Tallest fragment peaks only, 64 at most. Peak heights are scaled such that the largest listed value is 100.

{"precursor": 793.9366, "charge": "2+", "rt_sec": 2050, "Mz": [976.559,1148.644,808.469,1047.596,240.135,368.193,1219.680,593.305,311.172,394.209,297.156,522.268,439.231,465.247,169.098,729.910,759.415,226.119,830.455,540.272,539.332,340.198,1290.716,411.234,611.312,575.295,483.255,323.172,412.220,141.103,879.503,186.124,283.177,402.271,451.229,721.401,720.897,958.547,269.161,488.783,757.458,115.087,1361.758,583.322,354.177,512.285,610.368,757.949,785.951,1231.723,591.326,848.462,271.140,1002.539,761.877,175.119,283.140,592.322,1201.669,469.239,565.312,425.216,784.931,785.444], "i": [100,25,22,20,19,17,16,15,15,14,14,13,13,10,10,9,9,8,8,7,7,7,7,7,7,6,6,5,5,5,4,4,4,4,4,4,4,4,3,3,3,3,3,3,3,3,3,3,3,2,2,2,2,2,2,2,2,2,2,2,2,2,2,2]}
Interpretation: GAPAAATAPAPTAHK(+56.03)AK - 85% / another sequence or form - 15%
PTMs: propionylation on K15
Molecular formula: C70H115N21O21
Explained intensity: 78%
Source protein: Histone H1.10 (H1-10, Q92522)
Residues: 129-145
Neutral mass: 1585.859 Da
Order not shown by the fragments: G1-A2, P11-T12, K15-K17
Explained peaks: 402.271 = y3 | 539.332 = y4 | 610.368 = y5 | 808.469 = y7 | 879.503 = y8 | 976.559 = y9 | 488.783 = y9²⁺ | 1047.596 = y10 | 1148.644 = y11 | 1219.680 = y12 | 1290.716 = y13 | 1361.758 = y14 | 729.910 = y15²⁺ | 226.119 = b3 | 297.156 = b4 | 368.193 = b5 | 439.231 = b6 | 611.312 = b8 | 593.305 = b14²⁺ | 958.547 = y9-H2O | 1201.669 = y12-H2O | 721.401 = y15-NH3²⁺ | 522.268 = b7-H2O | 269.161 = a4 | 340.198 = a5 | 411.234 = a6 | 583.322 = a8 | 784.931 = p-H2O²⁺ | 141.103 = internal AP-CO | 169.098 = internal AP | 240.135 = internal APA | 311.172 = internal APAA | 412.220 = internal PAAAT | 483.255 = internal PAAATA | 575.295 = internal PAPTAH | 591.326 = internal PTAHK(+56.03)

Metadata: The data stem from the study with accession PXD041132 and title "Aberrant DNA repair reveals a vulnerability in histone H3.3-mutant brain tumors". Sample organism: Homo sapiens. The sample: strain: U2OS; material: cells (histone gel bands from total extract). For digestion, trypsin was used. Precursors were fragmented using HCD; instrument: Q Exactive HF.